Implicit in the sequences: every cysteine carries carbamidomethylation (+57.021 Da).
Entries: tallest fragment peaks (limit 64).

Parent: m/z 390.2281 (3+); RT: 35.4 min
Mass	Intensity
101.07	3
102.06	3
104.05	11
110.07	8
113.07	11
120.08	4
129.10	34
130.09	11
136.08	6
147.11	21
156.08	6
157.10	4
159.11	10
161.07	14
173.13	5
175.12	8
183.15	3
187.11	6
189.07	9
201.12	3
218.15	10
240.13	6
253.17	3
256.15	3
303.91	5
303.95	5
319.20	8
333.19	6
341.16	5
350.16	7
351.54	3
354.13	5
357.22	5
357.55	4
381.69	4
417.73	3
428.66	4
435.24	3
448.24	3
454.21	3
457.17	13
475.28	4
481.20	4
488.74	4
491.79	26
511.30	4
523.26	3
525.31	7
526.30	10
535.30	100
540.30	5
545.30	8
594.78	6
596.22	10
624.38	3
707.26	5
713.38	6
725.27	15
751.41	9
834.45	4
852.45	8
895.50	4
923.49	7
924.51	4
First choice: VSIRPAPETAK
Confidence in the match: very high, 99%
Calculated mass: 1167.6612 Da; Protein: Complement C3 (C3, P01027); Observed mass: 1167.662 Da; Order taken from the database: P5-A6
Fragment annotation: 147.11 = y1 | 218.15 = y2 | 319.20 = y3 | 448.24 = y4 | 545.30 = y5 | 713.38 = y7 | 435.24 = y8(2+) | 491.79 = y9(2+) | 535.30 = y10(2+) | 187.11 = b2 | 624.38 = b6 | 129.10 = y1-18 | 130.09 = y1-17 | 201.12 = y2-17 | 852.45 = y8-17 | 526.30 = y10-18(2+) | 159.11 = a2 | 357.22 = SIR internal | 102.06 = immonium E

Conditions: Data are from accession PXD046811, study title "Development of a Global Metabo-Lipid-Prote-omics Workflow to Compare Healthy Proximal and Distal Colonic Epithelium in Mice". The sample is from Mus musculus. Sample conditions: genotype: wild type; health: healthy. Protease used: trypsin. Spectra were acquired by HCD fragmentation; the instrument was Q Exactive HF-X.